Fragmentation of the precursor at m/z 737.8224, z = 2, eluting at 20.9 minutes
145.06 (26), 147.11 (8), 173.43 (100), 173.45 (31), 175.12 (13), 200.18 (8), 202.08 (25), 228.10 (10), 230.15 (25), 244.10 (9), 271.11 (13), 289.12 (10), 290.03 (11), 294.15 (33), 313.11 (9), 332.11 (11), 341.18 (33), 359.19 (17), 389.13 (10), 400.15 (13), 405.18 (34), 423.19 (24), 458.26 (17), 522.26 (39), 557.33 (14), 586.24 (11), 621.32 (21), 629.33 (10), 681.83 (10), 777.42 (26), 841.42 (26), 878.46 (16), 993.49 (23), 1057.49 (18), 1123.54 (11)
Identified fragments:
  145.06 b2
  147.11 y1
  202.08 b3
  230.15 y2-CH4SO
  271.11 b4-H2O
  289.12 b4
  294.15 y2
  332.11 internal SED
  359.19 y3-CH4SO
  400.15 b5-H2O
  405.18 y3-H2O
  423.19 y3
  458.26 y4-CH4SO
  522.26 y4
  557.33 y5-CH4SO
  621.32 y5
  777.42 y7-CH4SO
  841.42 y7
  878.46 y8-CH4SO
  993.49 y9-CH4SO
  1057.49 y9
Proposed peptide: SGGSEDTGYVVEM(ox)K
Assignment confidence: 99%
Could also be: nothing close
PTMs: oxidation on M13; Error: +0.6 ppm; Share of listed intensity explained: 61%; Cleavages seen: 10 of 13; Organism: Clostridioides difficile; Precursor neutral mass: 1473.630 Da

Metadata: Taxonomy: Clostridioides difficile 630. Sample conditions: strain: 630; material: cell lysate; extract: RNA-bait pull-down eluate (streptavidin beads). Enzyme used for proteolysis: trypsin. Instrument: Orbitrap Fusion; fragmentation: HCD.